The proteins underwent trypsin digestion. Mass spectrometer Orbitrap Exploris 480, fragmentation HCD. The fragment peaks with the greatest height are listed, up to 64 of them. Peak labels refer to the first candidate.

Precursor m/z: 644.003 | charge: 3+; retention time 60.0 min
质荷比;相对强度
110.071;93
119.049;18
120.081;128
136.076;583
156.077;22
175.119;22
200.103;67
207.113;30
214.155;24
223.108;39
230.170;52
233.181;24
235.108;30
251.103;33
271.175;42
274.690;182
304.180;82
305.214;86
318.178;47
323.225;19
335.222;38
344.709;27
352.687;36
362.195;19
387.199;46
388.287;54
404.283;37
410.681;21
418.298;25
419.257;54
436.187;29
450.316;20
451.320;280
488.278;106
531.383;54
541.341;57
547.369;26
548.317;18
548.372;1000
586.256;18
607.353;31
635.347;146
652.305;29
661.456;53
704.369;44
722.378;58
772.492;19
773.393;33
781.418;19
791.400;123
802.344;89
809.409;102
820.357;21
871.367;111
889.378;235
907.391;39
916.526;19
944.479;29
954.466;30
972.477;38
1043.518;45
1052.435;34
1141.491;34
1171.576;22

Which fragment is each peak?
ion	m/z
y1+	451.32
y2+	548.37
y2++	274.69
y3+	661.46
b1+	419.26
b2+	586.26
b4+	820.36
b5+	907.39
b7+	1141.49
y4-NH3+	772.49
b2-H3PO4+	488.28
b3-H3PO4+	635.35
b4-H3PO4+	722.38
b4-H2O+	802.34
b5-H3PO4+	809.41
b5-H2O+	889.38
b6-H3PO4+	972.48
b6-H2O+	1052.44
b7-H3PO4+	1043.52
b8-H3PO4+	1171.58
internal AQ	200.10
internal FS-CO	207.11
internal SY-CO	223.11
internal FS	235.11
internal SY	251.10
immonium F	120.08
immonium Y	136.08
whole tag	305.21

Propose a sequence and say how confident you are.
(tmtpro)-NS(ph)FSSYAQLPK(tmtpro) (prob. 99%)

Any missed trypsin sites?
None present.

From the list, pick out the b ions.
b1, b2, b4, b5 and b7.